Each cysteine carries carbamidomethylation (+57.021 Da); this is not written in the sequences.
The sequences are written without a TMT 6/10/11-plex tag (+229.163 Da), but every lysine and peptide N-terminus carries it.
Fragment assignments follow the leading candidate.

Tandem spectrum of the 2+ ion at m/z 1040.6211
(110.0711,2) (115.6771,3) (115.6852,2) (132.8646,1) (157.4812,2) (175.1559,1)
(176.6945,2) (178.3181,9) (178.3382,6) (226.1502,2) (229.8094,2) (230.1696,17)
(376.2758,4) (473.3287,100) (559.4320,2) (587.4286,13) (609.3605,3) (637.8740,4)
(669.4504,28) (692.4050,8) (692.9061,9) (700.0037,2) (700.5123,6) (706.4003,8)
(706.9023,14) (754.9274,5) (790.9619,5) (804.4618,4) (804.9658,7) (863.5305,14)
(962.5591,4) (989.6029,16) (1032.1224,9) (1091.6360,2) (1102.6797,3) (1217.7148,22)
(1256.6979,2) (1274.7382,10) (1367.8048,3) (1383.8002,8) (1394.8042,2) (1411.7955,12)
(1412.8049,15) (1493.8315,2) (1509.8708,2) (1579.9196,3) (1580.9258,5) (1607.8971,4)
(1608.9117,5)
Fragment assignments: y1 = 376.2758 | y2 = 473.3287 | y4 = 669.4504 | y6 = 863.5305 | y8 = 1091.6360 | b1 = 587.4286 | b2 = 700.5123 | b5 = 989.6029 | b6 = 1102.6797 | b7 = 1217.7148 | b7++ = 609.3605 | b8 = 1274.7382 | b8++ = 637.8740 | b9 = 1411.7955 | b9++ = 706.4003 | b10++ = 754.9274 | b11++ = 804.4618 | a1 = 559.4320 | a9 = 1383.8002 | H immonium = 110.0711 | tag ion = 230.1696 | b11++ M+1 = 804.9658 | b9 M+1 = 1412.8049
Sequence: KISSDLDGHPVPK [secure, 99%]
Modifications: only the fixed ones; Chemical formula: C85[13C]12H161N20[15N]3O26; Precursor error: -1.0 ppm; Explained intensity: 73%; Cleavages seen: 10 of 12; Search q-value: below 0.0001; Order not shown by the fragments: S3-D5

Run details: The sample was sourced from Homo sapiens. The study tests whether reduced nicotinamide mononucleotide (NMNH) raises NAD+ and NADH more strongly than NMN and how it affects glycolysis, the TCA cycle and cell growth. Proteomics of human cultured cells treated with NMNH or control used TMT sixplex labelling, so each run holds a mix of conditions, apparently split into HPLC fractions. Recorded for this sample: material: cultured cells. The proteins were cleaved with trypsin. Fragmentation by HCD; spectra measured on Orbitrap Fusion Lumos.